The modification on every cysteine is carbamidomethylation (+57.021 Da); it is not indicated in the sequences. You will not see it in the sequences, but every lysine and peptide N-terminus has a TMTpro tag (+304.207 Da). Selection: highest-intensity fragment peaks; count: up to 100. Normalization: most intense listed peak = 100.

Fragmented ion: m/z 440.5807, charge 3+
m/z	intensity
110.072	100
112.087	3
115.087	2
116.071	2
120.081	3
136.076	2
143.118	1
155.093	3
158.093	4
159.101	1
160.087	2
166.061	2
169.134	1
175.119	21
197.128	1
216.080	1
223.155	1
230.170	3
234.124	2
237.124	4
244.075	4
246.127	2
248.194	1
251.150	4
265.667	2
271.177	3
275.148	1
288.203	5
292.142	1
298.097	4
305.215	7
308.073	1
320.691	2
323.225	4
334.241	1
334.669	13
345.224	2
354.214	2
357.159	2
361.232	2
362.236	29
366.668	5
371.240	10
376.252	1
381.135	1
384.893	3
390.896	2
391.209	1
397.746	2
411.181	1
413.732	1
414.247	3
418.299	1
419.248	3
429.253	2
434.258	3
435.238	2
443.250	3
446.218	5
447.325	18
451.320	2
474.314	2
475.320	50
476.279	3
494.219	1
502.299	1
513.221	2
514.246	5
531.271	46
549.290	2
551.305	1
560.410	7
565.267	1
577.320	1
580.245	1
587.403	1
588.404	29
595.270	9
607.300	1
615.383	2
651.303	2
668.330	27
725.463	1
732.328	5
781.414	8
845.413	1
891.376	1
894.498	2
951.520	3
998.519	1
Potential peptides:
- GLLHCM(+15.99)IR [99%]
PTMs: oxidation on M6 | Molecular formula: C50[13C]7H99N15[15N]2O14S2 | Calculated monoisotopic mass: 1318.7174 Da | Error: +2.1 ppm | Explained intensity: 79% | Cleavages seen: 7 of 7 | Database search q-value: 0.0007 | Protein match: Phosphorylase b kinase regulatory subunit alpha, skeletal muscle isoform (PHKA1, P46020) | Measured neutral mass: 1318.720 Da | Order not shown by the fragments: none
Annotation:
y1 175.119
y2 288.203
y3 435.238
y4 595.270
y5 732.328
y5++ 366.668
y6 845.413
b1 362.236
b2 475.320
b3 588.404
b4 725.463
b5++ 443.250
y1-NH3 158.093
y2-NH3 271.177
y3-CH4SO 371.240
y4-CH4SO 531.271
y5-CH4SO 668.330
y5-CH4SO++ 334.669
y6-CH4SO 781.414
y7-CH4SO 894.498
a1 334.241
a2 447.325
a3 560.410
precursor-CH4SO+++ 419.248
internal LH-CO 223.155
internal LH 251.150
internal HC 298.097
internal CM(+15.99) 308.073
internal LHC 411.181
Imm-H 110.072
Imm-R-NH3 112.087
cleaved tag 305.215

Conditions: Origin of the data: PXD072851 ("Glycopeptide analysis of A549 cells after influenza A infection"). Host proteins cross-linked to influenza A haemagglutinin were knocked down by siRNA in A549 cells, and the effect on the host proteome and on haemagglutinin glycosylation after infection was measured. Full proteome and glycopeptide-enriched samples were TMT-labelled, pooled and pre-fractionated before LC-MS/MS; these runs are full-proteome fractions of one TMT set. Sample conditions: organism: Homo sapiens; influenza A virus; strain: A549; material: cells; fraction: F14. The digestion used trypsin. The fragments were produced by HCD.